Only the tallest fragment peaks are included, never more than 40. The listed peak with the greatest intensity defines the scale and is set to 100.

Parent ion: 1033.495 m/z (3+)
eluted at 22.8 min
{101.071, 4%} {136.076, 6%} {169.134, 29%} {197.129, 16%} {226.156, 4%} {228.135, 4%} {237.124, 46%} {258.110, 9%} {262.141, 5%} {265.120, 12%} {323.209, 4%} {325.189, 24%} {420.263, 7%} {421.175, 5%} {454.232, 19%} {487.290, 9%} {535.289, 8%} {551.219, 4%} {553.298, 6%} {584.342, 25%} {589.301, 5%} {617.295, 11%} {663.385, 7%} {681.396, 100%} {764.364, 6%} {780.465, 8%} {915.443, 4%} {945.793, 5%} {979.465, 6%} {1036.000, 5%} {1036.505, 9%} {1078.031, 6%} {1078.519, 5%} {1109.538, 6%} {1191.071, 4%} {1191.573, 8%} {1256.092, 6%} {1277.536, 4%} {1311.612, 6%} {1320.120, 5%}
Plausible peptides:
- TYPVQEYFLEDC[Carbamidomethyl]IQM[Oxidation]THFVPPPKDK 0.90
Modifications: carbamidomethylation on C12 and oxidation on M15; Intensity explained: 89%; Cleavages seen: 11 of 24; Taxon: Homo sapiens; Order taken from the database: T1-Y2, P3-Q5, E10-F18, P22-K23, D24-K25
Ions assigned:
{101.071, 4%} [immonium Q] {136.076, 6%} [immonium Y] {169.134, 29%} [int PV-CO] {197.129, 16%} [int PV] {226.156, 4%} [int PK] {228.135, 4%} [int VQ] {237.124, 46%} [a2] {258.110, 9%} [int QE] {262.141, 5%} [y2] {265.120, 12%} [b2] {323.209, 4%} [int PPK] {325.189, 24%} [int PVQ] {420.263, 7%} [int PPPK] {421.175, 5%} [int QEY] {454.232, 19%} [int PVQE] {487.290, 9%} [y4] {535.289, 8%} [int PPPKD] {551.219, 4%} [?] {553.298, 6%} [?] {584.342, 25%} [y5] {589.301, 5%} [b5] {617.295, 11%} [int PVQEY] {663.385, 7%} [y6-H2O] {681.396, 100%} [y6] {764.364, 6%} [int PVQEYF] {780.465, 8%} [y7] {915.443, 4%} [?] {945.793, 5%} [?] {979.465, 6%} [y16^2] {1036.000, 5%} [y17^2] {1036.505, 9%} [y17^2 isotope] {1078.031, 6%} [?] {1078.519, 5%} [?] {1109.538, 6%} [y18^2] {1191.071, 4%} [y19^2] {1191.573, 8%} [y19^2 isotope] {1256.092, 6%} [?] {1277.536, 4%} [?] {1311.612, 6%} [?] {1320.120, 5%} [?]

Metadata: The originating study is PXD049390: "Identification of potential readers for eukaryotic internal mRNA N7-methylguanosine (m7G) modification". organism=Homo sapiens. The protease used was trypsin. The experiment used Orbitrap Fusion Lumos as its mass spectrometer.